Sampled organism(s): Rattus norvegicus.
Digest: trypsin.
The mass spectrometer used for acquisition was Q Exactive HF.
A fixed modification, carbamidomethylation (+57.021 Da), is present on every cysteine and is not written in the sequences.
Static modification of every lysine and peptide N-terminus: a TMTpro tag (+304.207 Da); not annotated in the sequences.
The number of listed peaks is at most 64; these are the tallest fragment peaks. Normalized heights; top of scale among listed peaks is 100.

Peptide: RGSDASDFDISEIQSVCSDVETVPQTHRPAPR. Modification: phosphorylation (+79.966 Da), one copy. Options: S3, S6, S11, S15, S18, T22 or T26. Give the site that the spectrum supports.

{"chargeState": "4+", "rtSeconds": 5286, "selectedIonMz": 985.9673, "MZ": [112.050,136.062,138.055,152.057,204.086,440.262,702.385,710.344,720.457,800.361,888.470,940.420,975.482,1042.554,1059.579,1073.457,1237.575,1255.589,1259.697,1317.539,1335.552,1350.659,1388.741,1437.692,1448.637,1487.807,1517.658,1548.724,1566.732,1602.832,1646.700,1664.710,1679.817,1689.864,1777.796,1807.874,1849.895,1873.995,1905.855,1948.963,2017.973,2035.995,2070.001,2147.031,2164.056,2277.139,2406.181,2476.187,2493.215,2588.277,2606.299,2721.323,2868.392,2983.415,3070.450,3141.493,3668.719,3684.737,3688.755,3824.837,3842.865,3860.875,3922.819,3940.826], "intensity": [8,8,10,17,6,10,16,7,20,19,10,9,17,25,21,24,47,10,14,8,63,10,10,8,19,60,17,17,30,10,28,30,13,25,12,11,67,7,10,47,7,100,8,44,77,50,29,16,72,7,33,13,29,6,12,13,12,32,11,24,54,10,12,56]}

The modification is located at S3, i.e. RGS[Phospho]DASDFDISEIQSVCSDVETVPQTHRPAPR. The signal assigned to b(4) at 800.361, y(27) at 3070.450 and y(28) at 3141.493 is compatible with S3 and not with S6. Modification at S3 explains b(9) at 1335.552, y(22) at 2493.215 and y(23) at 2606.299; modification at S11 does not. y(18) at 2035.995, y(19) at 2164.056 and y(22) at 2493.215 can be matched with the modification on S3, but not with it on S15.

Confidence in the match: 0.99
Fragment assignments: {"440.262": "y(4)", "702.385": "b(4)-H3PO4", "800.361": "b(4)", "940.420": "b(6)-H2O", "975.482": "b(7)-H3PO4", "1042.554": "y(9)-NH3", "1059.579": "y(9)", "1073.457": "b(7)", "1237.575": "b(9)-H3PO4", "1259.697": "y(11)", "1317.539": "b(9)-H2O", "1335.552": "b(9)", "1350.659": "b(10)-H3PO4", "1388.741": "y(12)", "1437.692": "b(11)-H3PO4", "1448.637": "b(10)", "1487.807": "y(13)", "1517.658": "b(11)-H2O", "1566.732": "b(12)-H3PO4", "1602.832": "y(14)", "1646.700": "b(12)-H2O", "1664.710": "b(12)", "1679.817": "b(13)-H3PO4", "1689.864": "y(15)", "1777.796": "b(13)", "1807.874": "b(14)-H3PO4", "1849.895": "y(16)", "1905.855": "b(14)", "1948.963": "y(17)", "2017.973": "y(18)-H2O", "2035.995": "y(18)", "2147.031": "y(19)-NH3", "2164.056": "y(19)", "2277.139": "y(20)", "2406.181": "y(21)", "2476.187": "y(22)-NH3", "2493.215": "y(22)", "2588.277": "y(23)-H2O", "2606.299": "y(23)", "2721.323": "y(24)", "2868.392": "y(25)", "2983.415": "y(26)", "3070.450": "y(27)", "3141.493": "y(28)", "3940.826": "precursor"}